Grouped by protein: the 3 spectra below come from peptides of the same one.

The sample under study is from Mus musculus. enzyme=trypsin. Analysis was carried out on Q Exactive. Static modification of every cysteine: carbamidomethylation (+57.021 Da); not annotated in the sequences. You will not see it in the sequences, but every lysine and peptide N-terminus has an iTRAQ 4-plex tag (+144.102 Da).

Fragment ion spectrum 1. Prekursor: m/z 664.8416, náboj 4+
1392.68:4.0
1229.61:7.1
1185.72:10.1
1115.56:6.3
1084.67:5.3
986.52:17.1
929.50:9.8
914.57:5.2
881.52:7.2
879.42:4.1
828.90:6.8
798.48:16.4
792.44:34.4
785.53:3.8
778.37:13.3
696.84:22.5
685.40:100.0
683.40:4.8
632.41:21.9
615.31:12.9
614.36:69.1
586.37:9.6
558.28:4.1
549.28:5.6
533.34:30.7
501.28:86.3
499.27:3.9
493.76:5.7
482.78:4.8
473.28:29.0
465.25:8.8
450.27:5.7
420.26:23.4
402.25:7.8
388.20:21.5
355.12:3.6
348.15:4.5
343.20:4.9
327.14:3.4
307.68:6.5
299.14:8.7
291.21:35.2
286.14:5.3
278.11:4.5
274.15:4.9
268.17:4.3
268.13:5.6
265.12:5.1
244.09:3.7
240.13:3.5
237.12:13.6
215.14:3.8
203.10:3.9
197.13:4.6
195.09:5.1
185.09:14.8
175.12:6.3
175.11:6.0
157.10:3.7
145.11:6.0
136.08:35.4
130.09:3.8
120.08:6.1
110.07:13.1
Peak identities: 291.21 -> y1 +K; 420.26 -> y2 +E; 533.34 -> y3 +L; 632.41 -> y4 +V; 792.44 -> y5 +C; 929.50 -> y6 +H; 465.25 -> y6^2+; 986.52 -> y7 +G; 493.76 -> y7^2+; 1115.56 -> y8 +E; 558.28 -> y8^2+; 1229.61 -> y9 +N; 615.31 -> y9^2+; 1392.68 -> y10 +Y; 696.84 -> y10^2+; 778.37 -> y11^2+ +Y; 828.90 -> y12^2+ +T; 879.42 -> y13^2+ +T; 274.15 -> b1 +E; 388.20 -> b2 +N; 501.28 -> b3 +L; 614.36 -> b4 +L; 685.40 -> b5 +A; 798.48 -> b6 +L; 402.25 -> y2-H2O; 549.28 -> y8-H2O^2+; 881.52 -> b7-H2O; 473.28 -> a3; 586.37 -> a4; 175.11 -> int. TT-CO; 185.09 -> int. TT-H2O; 195.09 -> int. GH; 197.13 -> int. LT-H2O; 203.10 -> int. TT; 215.14 -> int. LT; 237.12 -> int. TY-CO; 244.09 -> int. NE; 265.12 -> int. TY; 278.11 -> int. YN; 299.14 -> int. YY-CO; 327.14 -> int. YY; 355.12 -> int. GHC; 110.07 -> imm(H); 136.08 -> imm(Y); 145.11 -> tag ion
Shortlist: {"ENLLALTTTYYNEGHCVLEK": 0.99}

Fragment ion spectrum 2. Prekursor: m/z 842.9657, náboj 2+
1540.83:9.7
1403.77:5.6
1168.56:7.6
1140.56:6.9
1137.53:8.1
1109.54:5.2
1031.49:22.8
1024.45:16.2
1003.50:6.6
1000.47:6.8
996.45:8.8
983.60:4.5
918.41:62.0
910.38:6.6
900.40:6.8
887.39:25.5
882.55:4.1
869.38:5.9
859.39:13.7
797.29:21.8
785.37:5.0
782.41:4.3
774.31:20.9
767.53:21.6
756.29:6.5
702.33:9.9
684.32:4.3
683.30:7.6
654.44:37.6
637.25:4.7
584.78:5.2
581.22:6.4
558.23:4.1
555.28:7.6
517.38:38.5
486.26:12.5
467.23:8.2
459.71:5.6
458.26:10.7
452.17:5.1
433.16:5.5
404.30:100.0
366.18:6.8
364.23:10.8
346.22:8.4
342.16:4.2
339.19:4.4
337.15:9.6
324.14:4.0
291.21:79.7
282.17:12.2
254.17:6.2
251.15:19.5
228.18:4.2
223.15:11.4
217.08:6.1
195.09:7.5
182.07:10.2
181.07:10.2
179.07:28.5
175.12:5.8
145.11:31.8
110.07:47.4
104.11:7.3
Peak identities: 291.21 -> y1 +K; 404.30 -> y2 +L; 517.38 -> y3 +I; 654.44 -> y4 +H; 767.53 -> y5 +I; 882.55 -> y6 +D; 983.60 -> y7 +T; 1403.77 -> y11; 282.17 -> b1 +H; 339.19 -> b2 +G; 486.26 -> b3 +F; 702.33 -> b5 +SE; 918.41 -> b7 +TD; 459.71 -> b7^2+; 1031.49 -> b8 +I; 1168.56 -> b9 +H; 584.78 -> b9^2+; 555.28 -> b4-H2O; 684.32 -> b5-H2O; 785.37 -> b6-H2O; 900.40 -> b7-H2O; 254.17 -> a1; 458.26 -> a3; 1003.50 -> a8; 1140.56 -> a9; 217.08 -> int. SE; 223.15 -> int. IH-CO; 251.15 -> int. IH; 364.23 -> int. IHI; 366.18 -> int. DIH; 433.16 -> int. SETD; 467.23 -> int. TDIH; 110.07 -> imm(H); 145.11 -> tag ion
Shortlist: {"HGFSETDIHILK": 0.99}

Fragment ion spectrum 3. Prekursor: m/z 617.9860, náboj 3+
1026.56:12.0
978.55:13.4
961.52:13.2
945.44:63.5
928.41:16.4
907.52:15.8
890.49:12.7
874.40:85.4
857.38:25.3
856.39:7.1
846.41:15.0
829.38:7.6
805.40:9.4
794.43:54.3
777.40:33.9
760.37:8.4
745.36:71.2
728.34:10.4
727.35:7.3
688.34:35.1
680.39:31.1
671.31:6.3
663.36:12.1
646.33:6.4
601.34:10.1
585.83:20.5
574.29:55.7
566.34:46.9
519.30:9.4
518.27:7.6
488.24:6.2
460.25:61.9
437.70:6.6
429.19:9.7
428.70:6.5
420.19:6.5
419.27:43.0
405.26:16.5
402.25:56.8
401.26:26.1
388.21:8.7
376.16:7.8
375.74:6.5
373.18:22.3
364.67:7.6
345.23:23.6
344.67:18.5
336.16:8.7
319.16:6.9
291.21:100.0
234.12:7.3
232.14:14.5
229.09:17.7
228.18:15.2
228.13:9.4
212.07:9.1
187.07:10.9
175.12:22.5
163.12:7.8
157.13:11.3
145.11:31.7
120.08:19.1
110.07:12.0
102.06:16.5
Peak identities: 291.21 -> y1 +K; 419.27 -> y2 +Q; 566.34 -> y3 +F; 680.39 -> y4 +N; 794.43 -> y5 +N; 907.52 -> y6 +L; 978.55 -> y7 +A; 232.14 -> b1 +S; 345.23 -> b2 +L; 460.25 -> b3 +D; 574.29 -> b4 +N; 688.34 -> b5 +N; 745.36 -> b6 +G; 874.40 -> b7 +E; 945.44 -> b8 +A; 401.26 -> y2-H2O; 402.25 -> y2-NH3; 663.36 -> y4-NH3; 777.40 -> y5-NH3; 890.49 -> y6-NH3; 961.52 -> y7-NH3; 671.31 -> b5-NH3; 727.35 -> b6-H2O; 728.34 -> b6-NH3; 856.39 -> b7-H2O; 857.38 -> b7-NH3; 928.41 -> b8-NH3; 846.41 -> a7; 187.07 -> int. GE; 228.13 -> int. LN; 229.09 -> int. NN; 376.16 -> int. NNF; 102.06 -> imm(E); 120.08 -> imm(F); 145.11 -> tag ion
Shortlist: {"SLDNNGEALNNFQK": 0.99}

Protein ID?
Epididymal-specific lipocalin-5 (Lcn5, A2AJB7).

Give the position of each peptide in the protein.
ENLLALTTTYYNEGHCVLEK (74-93), SLDNNGEALNNFQK (149-162), HGFSETDIHILK (167-178).

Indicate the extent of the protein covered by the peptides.
46 of 192 residues covered (24%).